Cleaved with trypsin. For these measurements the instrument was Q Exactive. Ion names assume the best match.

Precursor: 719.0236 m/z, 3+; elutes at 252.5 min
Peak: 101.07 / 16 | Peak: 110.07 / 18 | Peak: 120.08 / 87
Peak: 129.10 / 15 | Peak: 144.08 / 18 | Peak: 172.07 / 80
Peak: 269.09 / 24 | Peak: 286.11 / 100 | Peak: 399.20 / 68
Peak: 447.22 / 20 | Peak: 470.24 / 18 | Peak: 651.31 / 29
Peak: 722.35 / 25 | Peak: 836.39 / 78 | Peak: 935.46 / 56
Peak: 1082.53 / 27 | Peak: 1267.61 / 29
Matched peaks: 447.22 = y4, 651.31 = y6, 722.35 = y7, 836.39 = y8, 935.46 = y9, 1082.53 = y10, 1267.61 = y12, 172.07 = b1, 286.11 = b2, 399.20 = b3, 470.24 = b4, 129.10 = y1-H2O, 269.09 = b2-NH3, 144.08 = a1, 101.07 = imm Q, 120.08 = imm F
Top candidate: (+43.01)-QNLAATFVNAFVNAGFGQDK
Assignment confidence: very likely
Monoisotopic mass: 2154.0494 Da | Precursor mass error: -0.2 ppm | Backbone bonds with an ion: 11 of 19 | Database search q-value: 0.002 | Precursor neutral mass: 2154.049 Da